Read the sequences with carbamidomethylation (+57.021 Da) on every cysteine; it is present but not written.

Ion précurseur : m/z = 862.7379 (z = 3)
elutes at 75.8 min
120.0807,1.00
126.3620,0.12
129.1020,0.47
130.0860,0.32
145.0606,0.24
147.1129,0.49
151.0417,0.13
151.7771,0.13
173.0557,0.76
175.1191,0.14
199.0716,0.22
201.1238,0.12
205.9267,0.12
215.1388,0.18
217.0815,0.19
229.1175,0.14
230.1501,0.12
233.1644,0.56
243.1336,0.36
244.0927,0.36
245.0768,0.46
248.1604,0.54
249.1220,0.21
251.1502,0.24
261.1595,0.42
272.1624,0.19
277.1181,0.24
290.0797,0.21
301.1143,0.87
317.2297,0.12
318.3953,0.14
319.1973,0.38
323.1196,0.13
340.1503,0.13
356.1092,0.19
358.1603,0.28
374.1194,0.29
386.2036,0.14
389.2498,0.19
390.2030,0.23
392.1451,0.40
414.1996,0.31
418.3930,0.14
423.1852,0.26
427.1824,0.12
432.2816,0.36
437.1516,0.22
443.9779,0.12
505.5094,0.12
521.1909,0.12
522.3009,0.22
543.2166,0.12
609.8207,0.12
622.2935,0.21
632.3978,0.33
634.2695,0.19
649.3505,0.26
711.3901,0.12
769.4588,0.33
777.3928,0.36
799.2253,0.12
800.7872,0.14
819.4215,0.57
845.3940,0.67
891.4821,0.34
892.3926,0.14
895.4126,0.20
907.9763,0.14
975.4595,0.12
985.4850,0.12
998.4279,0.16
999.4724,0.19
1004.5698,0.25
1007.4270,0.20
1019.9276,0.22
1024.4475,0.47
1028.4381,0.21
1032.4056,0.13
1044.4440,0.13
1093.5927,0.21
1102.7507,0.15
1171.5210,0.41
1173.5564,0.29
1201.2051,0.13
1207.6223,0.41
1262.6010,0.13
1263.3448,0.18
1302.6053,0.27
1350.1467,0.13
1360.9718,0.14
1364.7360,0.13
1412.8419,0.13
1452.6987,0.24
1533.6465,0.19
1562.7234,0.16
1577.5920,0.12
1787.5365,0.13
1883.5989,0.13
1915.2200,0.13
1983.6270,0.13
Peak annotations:
y1+ +K 147.1129
y2+ +T 248.1604
y3+ +A 319.1973
y4+ +L 432.2816
y6+ +TV 632.3978
y7+ +H 769.4588
y10+ +DCE 1173.5564
y11+ +E 1302.6053
b1+ +(carb)-E 173.0557
b2+ +A 244.0927
b3+ +G 301.1143
b4+ +L 414.1996
b6+ +AH 622.2935
b8+ +LC 895.4126
b9+ +E 1024.4475
b10+ +F 1171.5210
b17++ 1028.4381
y1-H2O+ 129.1020
y1-NH3+ 130.0860
y2-H2O+ 230.1501
a1+ 145.0606
a4+ 386.2036
internal IED-H2O 340.1503
internal IED 358.1603
internal EFI 390.2030
internal CEF 437.1516
imm F 120.0807
First choice: (carb)-EAGLAHLCEFIEDCEHTVLATK
Chance of being right: 0.99
Formula: C110H172N30O38S2 | Theoretical neutral mass: 2585.1890 Da | Precursor error: +1.1 ppm | Matched intensity: 40% | Cleavages seen: 17 of 21 | Taxon: Homo sapiens | Order not shown by the fragments: A5-H6, L7-C8, D13-E15

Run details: The sample analysed here came from Homo sapiens. Experimental condition: clinical group: histologically normal; time: adult; material: CD4+ T cells; extract: basic reversed-phase peptide fractionation; method: basic reversed-phase fractionation, LTQ Orbitrap Elite; fraction: 06. Digestion: trypsin. The peptide ions were fragmented by HCD.